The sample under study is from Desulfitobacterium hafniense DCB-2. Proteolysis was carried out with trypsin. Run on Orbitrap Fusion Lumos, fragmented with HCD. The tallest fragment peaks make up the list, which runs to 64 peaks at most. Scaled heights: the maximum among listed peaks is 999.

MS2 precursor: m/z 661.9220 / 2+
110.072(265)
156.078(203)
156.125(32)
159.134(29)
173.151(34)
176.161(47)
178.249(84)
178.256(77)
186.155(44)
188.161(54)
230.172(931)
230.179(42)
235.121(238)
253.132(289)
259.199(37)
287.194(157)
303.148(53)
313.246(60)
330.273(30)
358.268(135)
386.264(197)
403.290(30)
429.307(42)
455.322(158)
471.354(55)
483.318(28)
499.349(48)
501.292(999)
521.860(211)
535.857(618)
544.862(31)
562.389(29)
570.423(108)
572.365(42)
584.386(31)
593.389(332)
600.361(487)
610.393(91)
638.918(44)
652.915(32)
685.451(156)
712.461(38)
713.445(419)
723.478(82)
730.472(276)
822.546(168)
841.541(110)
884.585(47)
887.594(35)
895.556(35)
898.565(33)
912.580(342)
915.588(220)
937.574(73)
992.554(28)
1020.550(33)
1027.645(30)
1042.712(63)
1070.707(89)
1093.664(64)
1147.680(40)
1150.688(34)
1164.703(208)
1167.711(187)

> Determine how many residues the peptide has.
It contains 8 residues.

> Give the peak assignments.
156.078 -> y1 +H; 253.132 -> y2 +P; 610.393 -> y3 +K[+229.1629]; 723.478 -> y4 +L; 822.546 -> y5 +V; 937.574 -> y6 +D; 287.194 -> b1 +[+229.1629]-G; 386.264 -> b2 +V; 501.292 -> b3 +D; 600.361 -> b4 +V; 713.445 -> b5 +L; 1070.707 -> b6 +K[+229.1629]; 535.857 -> b6(2+); 584.386 -> b7(2+) +P; 235.121 -> y2-18; 259.199 -> a1; 358.268 -> a2; 572.365 -> a4; 685.451 -> a5; 1042.712 -> a6; 652.915 -> precursor-18(2+); 455.322 -> internal K[+229.1629]P; 471.354 -> internal LK[+229.1629]; 570.423 -> internal VLK[+229.1629]; 110.072 -> imm(H); 230.172 -> intact tag

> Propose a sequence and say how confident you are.
[+229.1629]-GVDVLK[+229.1629]PH - 0.99